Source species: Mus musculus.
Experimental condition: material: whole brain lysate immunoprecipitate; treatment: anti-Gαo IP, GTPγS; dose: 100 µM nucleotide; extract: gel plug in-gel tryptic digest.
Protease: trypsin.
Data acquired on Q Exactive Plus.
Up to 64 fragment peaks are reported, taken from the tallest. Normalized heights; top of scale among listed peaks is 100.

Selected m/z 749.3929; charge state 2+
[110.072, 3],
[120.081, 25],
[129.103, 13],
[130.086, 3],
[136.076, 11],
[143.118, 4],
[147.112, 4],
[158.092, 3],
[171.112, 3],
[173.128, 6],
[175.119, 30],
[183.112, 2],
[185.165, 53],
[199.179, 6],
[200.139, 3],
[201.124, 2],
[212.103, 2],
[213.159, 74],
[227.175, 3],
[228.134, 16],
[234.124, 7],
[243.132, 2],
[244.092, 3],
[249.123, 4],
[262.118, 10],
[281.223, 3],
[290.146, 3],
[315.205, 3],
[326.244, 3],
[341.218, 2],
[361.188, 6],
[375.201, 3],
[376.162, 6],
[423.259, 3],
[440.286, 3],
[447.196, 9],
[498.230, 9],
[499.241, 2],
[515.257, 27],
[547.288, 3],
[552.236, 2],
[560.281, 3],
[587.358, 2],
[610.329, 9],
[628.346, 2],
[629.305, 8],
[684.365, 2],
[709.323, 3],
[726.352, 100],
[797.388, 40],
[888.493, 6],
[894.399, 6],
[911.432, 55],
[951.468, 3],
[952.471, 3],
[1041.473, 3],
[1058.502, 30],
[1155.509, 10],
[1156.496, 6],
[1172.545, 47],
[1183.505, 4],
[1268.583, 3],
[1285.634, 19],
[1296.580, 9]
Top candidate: VLINFNAPNPQDR [99%]
PTMs: none | Precursor mass error: -1.6 ppm | Share of listed intensity explained: 84% | Cleavages seen: 10 of 12 | Protein: IQ motif and SEC7 domain-containing protein 1 (Iqsec1, Q8R0S2) | Protein's organism: Mus musculus | Observed mass: 1496.771 Da
Fragment annotation:
| m/z | ion |
|---|---|
| 175.119 | y1 |
| 290.146 | y2 |
| 515.257 | y4 |
| 629.305 | y5 |
| 726.352 | y6 |
| 797.388 | y7 |
| 911.432 | y8 |
| 1058.502 | y9 |
| 1172.545 | y10 |
| 1285.634 | y11 |
| 213.159 | b2 |
| 326.244 | b3 |
| 440.286 | b4 |
| 587.358 | b5 |
| 158.092 | y1-17 |
| 498.230 | y4-17 |
| 709.323 | y6-17 |
| 894.399 | y8-17 |
| 1041.473 | y9-17 |
| 1155.509 | y10-17 |
| 423.259 | b4-17 |
| 684.365 | b6-17 |
| 185.165 | a2 |
| 199.179 | internal LI-28 |
| 200.139 | internal IN-28 |
| 212.103 | internal PN |
| 227.175 | internal LI |
| 228.134 | internal IN |
| 234.124 | internal NF-28 |
| 244.092 | internal QD |
| 262.118 | internal NF |
| 341.218 | internal LIN |
| 375.201 | internal INF |
| 376.162 | internal NFN |
| 447.196 | internal NFNA |
| 120.081 | immonium F |